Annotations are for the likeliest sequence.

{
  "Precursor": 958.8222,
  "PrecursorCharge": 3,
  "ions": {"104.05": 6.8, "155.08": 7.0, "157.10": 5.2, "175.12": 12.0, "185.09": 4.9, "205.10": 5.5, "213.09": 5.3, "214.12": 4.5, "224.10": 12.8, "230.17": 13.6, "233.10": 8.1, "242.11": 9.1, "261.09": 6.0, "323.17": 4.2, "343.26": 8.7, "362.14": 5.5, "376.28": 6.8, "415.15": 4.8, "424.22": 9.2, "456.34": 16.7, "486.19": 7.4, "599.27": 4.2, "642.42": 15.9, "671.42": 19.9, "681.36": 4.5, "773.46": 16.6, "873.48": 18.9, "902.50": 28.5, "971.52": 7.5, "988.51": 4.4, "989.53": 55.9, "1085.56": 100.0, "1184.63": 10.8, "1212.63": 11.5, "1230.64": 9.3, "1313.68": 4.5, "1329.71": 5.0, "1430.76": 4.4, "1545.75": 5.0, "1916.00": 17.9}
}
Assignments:
175.12: y1
671.42: y7
873.48: y9
988.51: y10
1085.56: y11
1184.63: y12
1313.68: y13
343.26: b1
456.34: b2
642.42: b3
773.46: b4
902.50: b5
989.53: b6
1230.64: b9
1329.71: b10
1430.76: b11
971.52: b6-H2O
1212.63: b9-H2O
155.08: internal-PG
157.10: internal-SP-CO
185.09: internal-SP
205.10: internal-TM-CO
213.09: internal-PD
214.12: internal-AAA
224.10: internal-SPG-H2O
233.10: internal-TM
242.11: internal-SPG
261.09: internal-ME
362.14: internal-TME
415.15: internal-PDSD
486.19: internal-PDSDA
599.27: internal-PDSDAI
104.05: imm(M)
230.17: tag ion
Top candidate: [TMT6plex]-LIWMESPGSVTMEVPDSDAIVAAAR
Probability correct: 99%
Also possible: nothing close
Modifications: a TMT 6/10/11-plex tag on the N-terminus
Formula: C123[13C]4H205N30[15N]O40S2
Monoisotopic mass: 2873.4506 Da
Mass error: -2.0 ppm
Bond coverage: 16 of 24
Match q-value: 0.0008
Protein's organism: Cupriavidus necator
Observed mass: 2873.445 Da
Order not shown by the fragments: P7-S9, S17-D18, A19-A24

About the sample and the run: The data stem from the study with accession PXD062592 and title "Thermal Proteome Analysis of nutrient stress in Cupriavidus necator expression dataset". Biological source: Cupriavidus necator H16. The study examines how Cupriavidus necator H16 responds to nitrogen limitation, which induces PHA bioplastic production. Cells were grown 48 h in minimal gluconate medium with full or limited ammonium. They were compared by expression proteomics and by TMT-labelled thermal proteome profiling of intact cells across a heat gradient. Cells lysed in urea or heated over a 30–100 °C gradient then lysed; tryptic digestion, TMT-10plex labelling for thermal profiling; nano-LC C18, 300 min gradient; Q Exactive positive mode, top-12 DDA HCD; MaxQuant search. Recorded for this sample: strain: H16; material: cells. Digest: trypsin. Instrument of acquisition: Q Exactive. Processing: isotope clusters collapsed and converted to charge 1; other peaks left as measured.